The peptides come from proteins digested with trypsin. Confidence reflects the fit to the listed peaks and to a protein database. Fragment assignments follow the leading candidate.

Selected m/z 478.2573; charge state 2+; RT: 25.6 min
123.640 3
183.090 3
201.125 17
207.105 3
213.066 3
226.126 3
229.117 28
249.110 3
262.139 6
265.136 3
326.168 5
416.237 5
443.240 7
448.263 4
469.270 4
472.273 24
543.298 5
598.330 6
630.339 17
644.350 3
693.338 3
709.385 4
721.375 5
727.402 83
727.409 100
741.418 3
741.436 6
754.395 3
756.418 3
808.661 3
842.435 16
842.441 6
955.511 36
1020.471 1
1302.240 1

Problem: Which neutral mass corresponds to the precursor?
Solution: The expression (m/z − 1.00728) × 2 evaluates to 954.500 Da.

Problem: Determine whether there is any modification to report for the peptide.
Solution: None.

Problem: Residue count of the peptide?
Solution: A total of 9 residues.

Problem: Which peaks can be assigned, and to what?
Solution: {"y(2)": 262.139, "y(4)": 472.273, "y(6)": 630.339, "y(7)": 727.402, "y(8)": 842.435, "b(2)": 229.117, "b(3)": 326.168, "y(7)-18": 709.385, "a(2)": 201.125, "p": 955.511}

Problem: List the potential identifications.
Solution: IDPSAPLDK (0.99)

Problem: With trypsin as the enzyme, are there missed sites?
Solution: Missed cleavages: none.

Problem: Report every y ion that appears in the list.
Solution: y2, y4, y6, y7 and y8.

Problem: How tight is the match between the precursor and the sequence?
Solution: The mass error is -2.3 ppm, as the calculated m/z is 478.2584.